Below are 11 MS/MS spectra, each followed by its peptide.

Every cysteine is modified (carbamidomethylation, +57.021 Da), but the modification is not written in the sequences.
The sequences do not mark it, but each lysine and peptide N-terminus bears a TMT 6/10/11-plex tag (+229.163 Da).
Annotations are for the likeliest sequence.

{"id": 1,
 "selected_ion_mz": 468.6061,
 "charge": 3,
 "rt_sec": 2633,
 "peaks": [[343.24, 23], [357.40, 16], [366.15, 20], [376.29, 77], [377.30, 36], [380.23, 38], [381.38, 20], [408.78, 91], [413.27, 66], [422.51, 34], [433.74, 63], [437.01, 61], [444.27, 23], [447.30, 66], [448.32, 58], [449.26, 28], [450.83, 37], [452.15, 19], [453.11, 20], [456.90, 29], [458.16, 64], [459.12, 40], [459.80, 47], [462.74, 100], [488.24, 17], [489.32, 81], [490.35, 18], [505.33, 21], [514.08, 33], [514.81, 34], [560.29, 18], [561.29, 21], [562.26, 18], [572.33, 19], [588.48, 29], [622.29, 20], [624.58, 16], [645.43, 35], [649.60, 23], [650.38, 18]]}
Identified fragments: 376.29 (y1), 489.32 (y2), 588.48 (y3), 645.43 (y4), 622.29 (b3), 380.23 (b4(2+)), 408.78 (b5(2+)), 458.16 (b6(2+)), 514.81 (b7(2+)), 462.74 (p-18(3+)), 490.35 (y2 M+1)
Suggested sequence: DYNHGVLK
Match probability: 99%
Modifications: only the fixed ones | Theoretical neutral mass: 1402.7974 Da | Bonds covered: 5 of 7

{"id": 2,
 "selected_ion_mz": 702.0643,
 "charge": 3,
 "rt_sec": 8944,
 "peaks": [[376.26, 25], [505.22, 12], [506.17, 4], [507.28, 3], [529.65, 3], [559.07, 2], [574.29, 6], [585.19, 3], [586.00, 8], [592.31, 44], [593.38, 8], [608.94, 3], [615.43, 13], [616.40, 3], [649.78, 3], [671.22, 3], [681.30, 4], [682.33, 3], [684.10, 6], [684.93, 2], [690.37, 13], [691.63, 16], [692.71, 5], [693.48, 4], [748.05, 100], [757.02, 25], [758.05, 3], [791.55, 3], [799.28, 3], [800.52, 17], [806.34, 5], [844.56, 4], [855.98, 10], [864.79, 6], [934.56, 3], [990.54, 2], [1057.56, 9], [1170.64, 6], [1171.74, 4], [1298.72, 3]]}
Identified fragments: 376.26 (y1), 505.22 (y2), 592.31 (y3), 806.34 (y5), 934.56 (y6), 1057.56 (b7), 1170.64 (b8), 586.00 (b8(2+)), 1298.72 (b9), 649.78 (b9(2+)), 757.02 (b11(2+)), 800.52 (b12(2+)), 574.29 (y3-18), 691.63 (b10-18(2+)), 748.05 (b11-18(2+)), 791.55 (b12-18(2+)), 855.98 (b13-18(2+)), 506.17 (y2 M+1), 593.38 (y3 M+1), 1171.74 (b8 M+1)
Suggested sequence: ILELEDDIQTISEK
Match probability: 99%
Modifications: only the fixed ones | Theoretical neutral mass: 2103.1717 Da | Bonds covered: 6 of 13

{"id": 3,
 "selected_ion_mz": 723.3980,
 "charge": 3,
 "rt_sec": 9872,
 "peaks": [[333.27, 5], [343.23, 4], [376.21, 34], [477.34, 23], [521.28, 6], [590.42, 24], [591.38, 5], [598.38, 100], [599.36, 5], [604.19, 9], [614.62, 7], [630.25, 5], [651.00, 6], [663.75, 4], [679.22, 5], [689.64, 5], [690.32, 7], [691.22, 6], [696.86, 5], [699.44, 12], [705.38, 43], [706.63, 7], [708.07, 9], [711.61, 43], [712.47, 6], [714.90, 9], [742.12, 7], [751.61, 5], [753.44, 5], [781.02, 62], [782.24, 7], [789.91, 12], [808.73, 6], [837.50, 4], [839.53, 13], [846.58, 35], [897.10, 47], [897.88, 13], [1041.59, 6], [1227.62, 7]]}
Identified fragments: 376.21 (y1), 477.34 (y2), 590.42 (y3), 753.44 (y4), 1041.59 (b7), 521.28 (b7(2+)), 1227.62 (b8), 614.62 (b8(2+)), 789.91 (b11(2+)), 846.58 (b12(2+)), 897.10 (b13(2+)), 699.44 (b10-18(2+)), 781.02 (b11-18(2+)), 591.38 (y3 M+1)
Suggested sequence: WPNVSDIWSTYLTK
Match probability: 90%
Modifications: only the fixed ones | Theoretical neutral mass: 2167.1719 Da | Bonds covered: 6 of 13

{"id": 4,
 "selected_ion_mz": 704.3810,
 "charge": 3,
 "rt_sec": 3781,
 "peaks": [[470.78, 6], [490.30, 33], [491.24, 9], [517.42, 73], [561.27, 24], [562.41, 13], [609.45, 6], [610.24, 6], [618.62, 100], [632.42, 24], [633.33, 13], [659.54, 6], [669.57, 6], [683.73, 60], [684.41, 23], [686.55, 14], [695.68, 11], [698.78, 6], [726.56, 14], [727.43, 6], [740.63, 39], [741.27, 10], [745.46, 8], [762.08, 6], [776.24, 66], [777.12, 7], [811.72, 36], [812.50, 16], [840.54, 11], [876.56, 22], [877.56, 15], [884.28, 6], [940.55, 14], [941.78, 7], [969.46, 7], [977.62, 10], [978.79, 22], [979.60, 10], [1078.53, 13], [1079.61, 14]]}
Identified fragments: 490.30 (y3), 561.27 (y4), 632.42 (y5), 745.46 (y6), 876.56 (y7), 1078.53 (y9), 840.54 (y12(2+)), 517.42 (b5(2+)), 618.62 (b7(2+)), 683.73 (b8(2+)), 740.63 (b9(2+)), 776.24 (b10(2+)), 811.72 (b11(2+)), 609.45 (b7-18(2+)), 491.24 (y3 M+1), 633.33 (y5 M+1), 877.56 (y7 M+1)
Suggested sequence: DSKEDSDMLAAGGK
Match probability: 99%
Modifications: only the fixed ones | Theoretical neutral mass: 2110.1185 Da | Bonds covered: 7 of 13

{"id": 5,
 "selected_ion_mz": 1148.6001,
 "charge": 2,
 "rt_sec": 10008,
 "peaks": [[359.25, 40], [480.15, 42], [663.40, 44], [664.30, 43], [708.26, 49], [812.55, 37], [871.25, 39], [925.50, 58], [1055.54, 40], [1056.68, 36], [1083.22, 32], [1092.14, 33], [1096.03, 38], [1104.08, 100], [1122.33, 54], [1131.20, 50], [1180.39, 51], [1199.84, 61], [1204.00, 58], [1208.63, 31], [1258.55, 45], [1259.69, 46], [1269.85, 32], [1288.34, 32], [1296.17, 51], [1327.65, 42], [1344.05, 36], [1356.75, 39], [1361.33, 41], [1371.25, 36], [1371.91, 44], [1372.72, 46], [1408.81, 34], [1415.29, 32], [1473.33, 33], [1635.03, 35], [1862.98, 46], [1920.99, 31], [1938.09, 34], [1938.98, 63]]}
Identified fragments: 663.40 (y5), 1258.55 (y10), 1938.09 (y16), 359.25 (b1), 925.50 (b6)
Suggested sequence: EPLLENLTSEYDLDLFR
Match probability: 90%
Modifications: only the fixed ones | Theoretical neutral mass: 2295.1837 Da | Bonds covered: 4 of 16

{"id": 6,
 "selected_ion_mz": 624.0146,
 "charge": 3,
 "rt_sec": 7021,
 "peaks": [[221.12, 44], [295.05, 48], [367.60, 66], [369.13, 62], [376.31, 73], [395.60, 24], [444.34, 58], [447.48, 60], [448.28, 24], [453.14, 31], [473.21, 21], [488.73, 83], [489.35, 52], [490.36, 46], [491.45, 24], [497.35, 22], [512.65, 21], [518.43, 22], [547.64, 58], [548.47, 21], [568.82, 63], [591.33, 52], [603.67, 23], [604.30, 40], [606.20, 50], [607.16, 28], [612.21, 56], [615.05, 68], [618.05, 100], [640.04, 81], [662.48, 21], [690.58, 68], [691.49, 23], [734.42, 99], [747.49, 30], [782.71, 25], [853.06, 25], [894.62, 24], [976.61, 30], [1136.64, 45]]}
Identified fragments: 376.31 (y1), 490.36 (y2), 734.42 (y4), 894.62 (y5), 612.21 (y9(2+)), 747.49 (b5), 453.14 (b7(2+)), 976.61 (b8), 488.73 (b8(2+)), 1136.64 (b9), 568.82 (b9(2+)), 444.34 (b7-18(2+))
Suggested sequence: GFTLVSAACPFNK
Match probability: 99%
Modifications: only the fixed ones | Theoretical neutral mass: 1869.0224 Da | Bonds covered: 7 of 12

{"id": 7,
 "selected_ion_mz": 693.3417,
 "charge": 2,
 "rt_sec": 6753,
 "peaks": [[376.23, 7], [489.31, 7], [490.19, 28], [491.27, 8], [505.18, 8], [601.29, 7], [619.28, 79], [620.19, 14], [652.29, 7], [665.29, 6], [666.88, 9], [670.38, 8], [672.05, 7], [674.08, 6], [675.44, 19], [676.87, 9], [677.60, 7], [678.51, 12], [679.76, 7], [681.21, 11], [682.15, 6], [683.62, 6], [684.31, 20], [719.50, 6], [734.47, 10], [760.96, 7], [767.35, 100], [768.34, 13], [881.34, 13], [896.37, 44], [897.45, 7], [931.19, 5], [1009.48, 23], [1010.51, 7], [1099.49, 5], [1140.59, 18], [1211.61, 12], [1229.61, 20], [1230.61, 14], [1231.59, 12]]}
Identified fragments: 490.19 (y4), 619.28 (y5), 734.47 (y6), 881.34 (y7), 1099.49 (y9), 505.18 (b3), 652.29 (b4), 767.35 (b5), 896.37 (b6), 1009.48 (b7), 1140.59 (b8), 1211.61 (b9), 601.29 (y5-18), 684.31 (p-18(2+)), 491.27 (y4 M+1), 620.19 (y5 M+1), 768.34 (b5 M+1), 897.45 (b6 M+1), 1010.51 (b7 M+1)
Suggested sequence: GSMFDELMAR
Match probability: 99%
Modifications: only the fixed ones | Theoretical neutral mass: 1384.6682 Da | Bonds covered: 8 of 9

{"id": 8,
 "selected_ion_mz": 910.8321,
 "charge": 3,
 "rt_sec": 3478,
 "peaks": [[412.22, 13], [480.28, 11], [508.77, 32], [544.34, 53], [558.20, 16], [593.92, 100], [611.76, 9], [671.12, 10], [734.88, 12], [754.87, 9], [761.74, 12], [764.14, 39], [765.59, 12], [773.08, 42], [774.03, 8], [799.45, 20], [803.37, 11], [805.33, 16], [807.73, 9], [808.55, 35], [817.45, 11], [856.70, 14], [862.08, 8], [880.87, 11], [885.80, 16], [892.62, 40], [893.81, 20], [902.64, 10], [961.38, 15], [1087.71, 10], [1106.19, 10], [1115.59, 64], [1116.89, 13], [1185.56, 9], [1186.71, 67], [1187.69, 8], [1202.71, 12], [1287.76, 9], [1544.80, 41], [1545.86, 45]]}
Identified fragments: 805.33 (y9), 961.38 (y11), 1115.59 (y13), 558.20 (y13(2+)), 1202.71 (y14), 1544.80 (y18), 773.08 (y18(2+)), 480.28 (b5(2+)), 508.77 (b6(2+)), 1087.71 (b7), 544.34 (b7(2+)), 593.92 (b8(2+)), 808.55 (b13(2+)), 885.80 (b15(2+)), 1185.56 (y14-17), 799.45 (b13-18(2+)), 1186.71 (b8 or y25(2+)), 1545.86 (y18 M+1)
Suggested sequence: EKGSVGAVPSGTSPGGVATTAAAGSR
Match probability: 90%
Modifications: only the fixed ones | Theoretical neutral mass: 2729.4714 Da | Bonds covered: 8 of 25

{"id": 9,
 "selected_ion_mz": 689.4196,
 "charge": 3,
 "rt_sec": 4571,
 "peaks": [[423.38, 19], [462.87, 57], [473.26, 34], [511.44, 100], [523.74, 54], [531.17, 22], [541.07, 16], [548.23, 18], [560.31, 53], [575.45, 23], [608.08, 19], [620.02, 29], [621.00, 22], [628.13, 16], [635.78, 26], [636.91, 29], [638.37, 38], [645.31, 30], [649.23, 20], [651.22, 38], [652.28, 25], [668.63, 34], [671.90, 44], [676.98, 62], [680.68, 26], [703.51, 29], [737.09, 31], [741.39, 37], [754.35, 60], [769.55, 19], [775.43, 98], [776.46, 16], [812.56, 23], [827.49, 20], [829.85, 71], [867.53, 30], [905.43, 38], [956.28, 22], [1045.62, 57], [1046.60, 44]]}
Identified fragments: 560.31 (y3), 462.87 (y7(2+)), 511.44 (y8(2+)), 423.38 (b3(2+)), 1045.62 (b5), 754.35 (b10(2+)), 827.49 (y6 or b3-18), 1046.60 (b5 M+1)
Suggested sequence: EKELSPPPGLPSK
Match probability: 98%
Modifications: only the fixed ones | Theoretical neutral mass: 2065.2392 Da | Bonds covered: 4 of 12

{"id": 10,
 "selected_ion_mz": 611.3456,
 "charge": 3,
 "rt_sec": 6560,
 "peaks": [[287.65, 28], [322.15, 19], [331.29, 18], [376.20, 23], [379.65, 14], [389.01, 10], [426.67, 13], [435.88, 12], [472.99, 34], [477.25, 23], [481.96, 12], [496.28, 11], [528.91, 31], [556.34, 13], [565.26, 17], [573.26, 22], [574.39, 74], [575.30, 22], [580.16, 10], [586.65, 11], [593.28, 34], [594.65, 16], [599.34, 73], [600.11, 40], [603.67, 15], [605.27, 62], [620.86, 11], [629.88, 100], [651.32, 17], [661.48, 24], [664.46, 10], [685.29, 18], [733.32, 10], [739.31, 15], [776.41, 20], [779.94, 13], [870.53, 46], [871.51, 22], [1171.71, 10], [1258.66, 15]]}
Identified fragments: 376.20 (y1), 477.25 (y2), 574.39 (y3), 661.48 (y4), 776.41 (y5), 389.01 (y5(2+)), 481.96 (y6(2+)), 870.53 (b6), 435.88 (b6(2+)), 528.91 (b7(2+)), 1171.71 (b8), 586.65 (b8(2+)), 1258.66 (b9), 629.88 (b9(2+)), 472.99 (y6-18(2+)), 426.67 (b6-18(2+)), 620.86 (b9-18(2+)), 287.65 (y3(2+) or b3(2+)), 331.29 (a1 or y4(2+)), 556.34 (y3-18 or b3-17), 605.27 (p-18(3+)), 575.30 (y3 M+1), 871.51 (b6 M+1)
Suggested sequence: ETLPSIWDSPTK
Match probability: 99%
Modifications: only the fixed ones | Theoretical neutral mass: 1831.0133 Da | Bonds covered: 6 of 11

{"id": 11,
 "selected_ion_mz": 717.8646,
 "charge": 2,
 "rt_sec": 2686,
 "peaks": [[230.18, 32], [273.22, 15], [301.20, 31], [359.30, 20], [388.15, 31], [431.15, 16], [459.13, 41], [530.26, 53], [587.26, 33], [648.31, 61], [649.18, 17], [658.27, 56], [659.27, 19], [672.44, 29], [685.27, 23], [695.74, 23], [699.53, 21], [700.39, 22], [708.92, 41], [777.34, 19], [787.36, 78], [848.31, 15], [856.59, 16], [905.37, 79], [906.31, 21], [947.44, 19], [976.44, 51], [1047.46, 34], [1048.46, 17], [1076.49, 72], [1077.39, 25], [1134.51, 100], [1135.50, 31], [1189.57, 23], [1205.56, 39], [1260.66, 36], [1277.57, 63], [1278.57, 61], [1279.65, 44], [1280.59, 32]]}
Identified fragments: 359.30 (y3), 648.31 (y5), 777.34 (y6), 848.31 (y7), 905.37 (y8), 976.44 (y9), 1047.46 (y10), 1134.51 (y11), 301.20 (b1), 388.15 (b2), 459.13 (b3), 530.26 (b4), 587.26 (b5), 658.27 (b6), 787.36 (b7), 947.44 (b8), 1076.49 (b9), 1189.57 (b10), 1260.66 (b11), 273.22 (a1), 431.15 (a3), 708.92 (p-18(2+)), 649.18 (y5 M+1), 659.27 (b6 M+1), 906.31 (y8 M+1), 1048.46 (y10 M+1), 1077.39 (b9 M+1), 1135.50 (y11 M+1)
Suggested sequence: ASAAGAECELAR
Match probability: 99%
Modifications: only the fixed ones | Theoretical neutral mass: 1433.7136 Da | Bonds covered: 11 of 11

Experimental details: Origin (species): Homo sapiens. Chemoproteomic target identification for a tau-aggregate clearing compound: SH-SY5Y cells were treated with photoaffinity/alkyne probe compounds with or without excess competitor compound, and probe-labelled proteins were enriched and quantified by TMT multiplexing. The study aims to find the protein targets (e.g. ER thioredoxin-domain proteins) that mediate tau aggregate clearance. Sample conditions: strain: SH-SY5Y; material: cell lysate; extract: streptavidin enrichment of probe-labelled proteins. Digested with trypsin. Acquired on Orbitrap Fusion Lumos with CID. Low-resolution MS/MS; allow 0.5 m/z on fragment masses.